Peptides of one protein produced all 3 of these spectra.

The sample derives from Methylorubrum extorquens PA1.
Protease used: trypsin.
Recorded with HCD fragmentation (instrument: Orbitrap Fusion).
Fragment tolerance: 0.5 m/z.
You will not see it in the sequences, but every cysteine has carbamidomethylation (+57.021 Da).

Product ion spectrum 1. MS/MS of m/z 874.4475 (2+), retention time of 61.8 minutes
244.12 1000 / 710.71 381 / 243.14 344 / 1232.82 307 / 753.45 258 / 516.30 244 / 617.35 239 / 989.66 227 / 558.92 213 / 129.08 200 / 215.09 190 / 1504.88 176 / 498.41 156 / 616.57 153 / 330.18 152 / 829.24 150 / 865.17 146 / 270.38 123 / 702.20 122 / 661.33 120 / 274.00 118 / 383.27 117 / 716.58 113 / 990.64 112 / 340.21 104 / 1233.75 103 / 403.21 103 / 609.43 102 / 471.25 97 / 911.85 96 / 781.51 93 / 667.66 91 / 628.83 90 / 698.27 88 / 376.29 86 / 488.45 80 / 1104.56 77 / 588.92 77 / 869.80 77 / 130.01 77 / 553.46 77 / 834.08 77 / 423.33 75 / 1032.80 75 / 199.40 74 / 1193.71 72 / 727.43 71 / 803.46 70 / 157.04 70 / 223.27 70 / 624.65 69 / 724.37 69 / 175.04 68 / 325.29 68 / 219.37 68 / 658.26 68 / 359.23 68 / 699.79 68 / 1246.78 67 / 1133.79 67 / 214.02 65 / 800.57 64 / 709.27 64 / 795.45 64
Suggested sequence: LESADPGGLIADHLDPK
Posterior probability: 0.99
Alternative assignments: none close
Peak identities: 129.08 -> y1-H2O | 215.09 -> a2 | 243.14 -> b2 | 244.12 -> y2 | 330.18 -> b3 | 359.23 -> y3 | 383.27 -> b4-H2O | 488.45 -> a5 | 498.41 -> b5-H2O | 516.30 -> b5 | 609.43 -> y5 | 709.27 -> b8-H2O | 724.37 -> y6 | 727.43 -> b8 | 795.45 -> y7 | 1232.82 -> y12 | 1233.75 -> y12 isotope | 1504.88 -> b15

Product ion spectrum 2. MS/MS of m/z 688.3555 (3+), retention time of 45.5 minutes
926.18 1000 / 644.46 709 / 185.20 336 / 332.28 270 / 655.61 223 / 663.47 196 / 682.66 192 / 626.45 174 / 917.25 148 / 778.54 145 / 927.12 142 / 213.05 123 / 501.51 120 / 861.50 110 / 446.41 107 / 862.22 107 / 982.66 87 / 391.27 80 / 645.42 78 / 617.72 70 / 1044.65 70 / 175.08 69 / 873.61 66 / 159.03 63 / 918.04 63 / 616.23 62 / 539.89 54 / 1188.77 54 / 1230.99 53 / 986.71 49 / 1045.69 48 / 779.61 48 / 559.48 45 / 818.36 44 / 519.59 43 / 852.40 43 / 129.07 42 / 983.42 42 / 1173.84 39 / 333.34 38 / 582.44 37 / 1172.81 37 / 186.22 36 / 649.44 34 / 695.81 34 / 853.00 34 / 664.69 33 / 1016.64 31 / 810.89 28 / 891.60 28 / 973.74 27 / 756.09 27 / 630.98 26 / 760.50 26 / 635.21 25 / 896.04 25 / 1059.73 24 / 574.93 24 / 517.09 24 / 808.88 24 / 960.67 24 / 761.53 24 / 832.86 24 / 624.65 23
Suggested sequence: VIEGNRFGLGELDGSKSER
Posterior probability: 0.99
Alternative assignments: none close
Peak identities: 175.08 -> y1 | 185.20 -> a2 | 213.05 -> b2 | 332.28 -> y6++ | 391.27 -> y3 | 446.41 -> y8++ | 501.51 -> y4-H2O | 655.61 -> y18+++ | 663.47 -> y6 | 682.66 -> parent-H2O+++ | 760.50 -> y7-H2O | 778.54 -> y7 | 779.61 -> y7 isotope | 861.50 -> y16++ | 891.60 -> y8 | 917.25 -> y17-H2O++ | 926.18 -> y17++ | 982.66 -> y18++ | 986.71 -> b9

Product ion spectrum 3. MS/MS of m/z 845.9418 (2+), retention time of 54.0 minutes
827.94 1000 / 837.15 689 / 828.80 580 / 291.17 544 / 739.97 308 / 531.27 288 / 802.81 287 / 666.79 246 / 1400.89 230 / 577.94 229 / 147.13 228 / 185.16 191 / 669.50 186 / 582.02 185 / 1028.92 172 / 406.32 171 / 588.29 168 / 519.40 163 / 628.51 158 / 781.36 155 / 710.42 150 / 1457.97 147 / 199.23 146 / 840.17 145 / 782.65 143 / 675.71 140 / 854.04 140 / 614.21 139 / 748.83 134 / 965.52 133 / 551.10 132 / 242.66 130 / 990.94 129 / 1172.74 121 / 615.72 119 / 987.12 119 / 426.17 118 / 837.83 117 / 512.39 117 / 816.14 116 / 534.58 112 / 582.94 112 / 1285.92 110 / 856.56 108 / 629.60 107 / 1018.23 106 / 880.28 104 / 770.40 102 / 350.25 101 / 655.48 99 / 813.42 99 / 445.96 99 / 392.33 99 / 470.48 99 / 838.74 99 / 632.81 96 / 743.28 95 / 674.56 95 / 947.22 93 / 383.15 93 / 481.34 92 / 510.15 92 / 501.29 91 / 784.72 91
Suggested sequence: VIEGNRFGLGELDGSK
Posterior probability: 0.99
Alternative assignments: none close
Peak identities: 147.13 -> y1 | 185.16 -> a2 | 291.17 -> y3 | 406.32 -> y4 | 501.29 -> y5-H2O | 519.40 -> y5 | 669.50 -> b6 | 675.71 -> y13++ | 739.97 -> y14++ | 837.15 -> parent-H2O++ | 856.56 -> b8-NH3 | 1172.74 -> b11 | 1285.92 -> b12 | 1400.89 -> b13 | 1457.97 -> b14

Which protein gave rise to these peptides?
2-dehydropantoate 2-reductase (panE, A0A1S1P5D4).

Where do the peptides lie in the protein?
LESADPGGLIADHLDPK (123-139), VIEGNRFGLGELDGSK (160-175), VIEGNRFGLGELDGSKSER (160-178).

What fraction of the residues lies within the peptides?
The covered part amounts to 36 of 335 residues (11%).